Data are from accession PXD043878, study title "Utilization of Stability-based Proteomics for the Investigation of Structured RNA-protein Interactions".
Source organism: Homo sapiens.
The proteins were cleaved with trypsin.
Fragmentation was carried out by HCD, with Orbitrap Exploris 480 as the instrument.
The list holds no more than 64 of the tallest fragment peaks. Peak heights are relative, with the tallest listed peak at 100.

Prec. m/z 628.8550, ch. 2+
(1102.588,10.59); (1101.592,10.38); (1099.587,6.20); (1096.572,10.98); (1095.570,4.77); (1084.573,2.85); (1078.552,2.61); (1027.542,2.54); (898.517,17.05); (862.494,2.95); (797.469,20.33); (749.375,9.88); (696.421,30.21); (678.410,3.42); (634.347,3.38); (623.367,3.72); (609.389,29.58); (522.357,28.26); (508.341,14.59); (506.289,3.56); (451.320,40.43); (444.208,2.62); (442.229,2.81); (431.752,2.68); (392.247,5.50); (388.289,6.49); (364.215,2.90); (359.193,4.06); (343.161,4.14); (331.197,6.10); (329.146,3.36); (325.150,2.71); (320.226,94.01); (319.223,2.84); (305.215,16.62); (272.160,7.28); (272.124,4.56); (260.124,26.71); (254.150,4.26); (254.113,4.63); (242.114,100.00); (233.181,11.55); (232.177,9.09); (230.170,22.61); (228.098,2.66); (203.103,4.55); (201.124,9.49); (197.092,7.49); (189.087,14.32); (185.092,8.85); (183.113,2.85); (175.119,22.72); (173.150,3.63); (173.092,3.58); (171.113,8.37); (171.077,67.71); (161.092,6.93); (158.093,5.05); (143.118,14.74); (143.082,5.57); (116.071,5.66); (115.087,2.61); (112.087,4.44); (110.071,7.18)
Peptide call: STAVTTSSAK(+304.21) (0.99)
PTMs: a TMTpro tag on K10; Elemental formula: C46[13C]7H94N12[15N]2O20; Error: +0.8 ppm; Matched intensity: 59%; Protein match: RNA-binding protein Raly (RALY, Q9UKM9); Position in protein: 170-179; Precursor neutral mass: 1255.695 Da
Labelled peaks: 143.12 is int(AV-CO), 161.09 is a2, 171.08 is b2-H2O, 171.11 is int(AV), 173.09 is int(TA), 183.11 is int(VT-H2O), 185.09 is int(TT-H2O), 189.09 is b2, 201.12 is int(VT), 203.10 is int(TT), 242.11 is b3-H2O, 254.15 is int(TAV-H2O), 260.12 is b3, 272.16 is int(TAV), 305.22 is intact tag, 331.20 is a4, 359.19 is b4, 442.23 is b5-H2O, 451.32 is y1, 522.36 is y2, 609.39 is y3, 678.41 is y4-H2O, 696.42 is y4, 797.47 is y5, 898.52 is y6